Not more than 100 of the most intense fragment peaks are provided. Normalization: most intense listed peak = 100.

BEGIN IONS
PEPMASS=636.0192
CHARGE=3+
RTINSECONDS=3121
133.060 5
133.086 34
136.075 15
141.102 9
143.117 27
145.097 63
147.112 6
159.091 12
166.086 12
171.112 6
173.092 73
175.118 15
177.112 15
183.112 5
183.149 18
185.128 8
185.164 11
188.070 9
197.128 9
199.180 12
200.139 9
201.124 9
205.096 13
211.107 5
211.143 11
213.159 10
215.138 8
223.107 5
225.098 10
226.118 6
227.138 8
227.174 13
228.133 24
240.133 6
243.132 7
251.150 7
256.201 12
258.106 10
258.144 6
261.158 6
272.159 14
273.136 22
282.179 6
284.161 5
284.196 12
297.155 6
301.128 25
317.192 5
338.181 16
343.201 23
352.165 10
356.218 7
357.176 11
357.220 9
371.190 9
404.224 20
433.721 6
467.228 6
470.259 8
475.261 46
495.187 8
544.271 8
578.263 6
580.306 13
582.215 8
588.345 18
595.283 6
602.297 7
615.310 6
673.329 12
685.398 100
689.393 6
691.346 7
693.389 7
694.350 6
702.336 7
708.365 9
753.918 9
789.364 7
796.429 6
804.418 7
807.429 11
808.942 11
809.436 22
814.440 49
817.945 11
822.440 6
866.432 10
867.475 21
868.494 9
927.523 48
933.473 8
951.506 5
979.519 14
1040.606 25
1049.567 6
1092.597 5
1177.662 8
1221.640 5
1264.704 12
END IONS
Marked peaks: 685.398 is y7+ | 173.092 is b2+ | 145.097 is a2+ | 814.440 is y8+ | 927.523 is y9+ | 475.261 is y5+ | 143.117 is int AV-CO | 1040.606 is y10+ | 228.133 is int VQ | 343.201 is y7++ | 809.436 is y15-NH3++ | 867.475 is y16++ | 404.224 is y4+ | 183.149 is int PL-CO | 588.345 is y6+ | 338.181 is int ISH | 175.118 is y1+ | 979.519 is b9+ | 272.159 is b3+ | 227.174 is int LI | 199.180 is int LI-CO | 1264.704 is y12+ | 357.176 is int VQE | 808.942 is y15-H2O++ | 817.945 is y15++ | 211.143 is int PL | 866.432 is b8+ | 258.106 is int QE | 225.098 is int SH | 753.918 is y14++ | 201.124 is int IS | 371.190 is int QEI | 200.139 is int VQ-CO | 1177.662 is y11+ | 185.128 is int LA | 215.138 is int EI-CO | 470.259 is int VQEI | 251.150 is int HL | 356.218 is int LIE | 243.132 is int EI | 689.393 is y13++ | 282.179 is int PLA | 171.112 is int AV | 822.440 is b16-NH3++ | 433.721 is b8++ | 796.429 is y8-H2O+ | 1092.597 is b10+ | 1221.640 is b11+ | 317.192 is y3+ | 183.112 is int IS-H2O
Best hit: TAVQEISHLIEPLASAAR (very high, 99%)
Calculated monoisotopic mass: 1905.0320 Da; Precursor error: +2.0 ppm; Intensity explained: 65%; Cleavages seen: 15 of 17

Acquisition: Conditions of this sample: material: lung. Protease used: trypsin. The fragments were produced by HCD.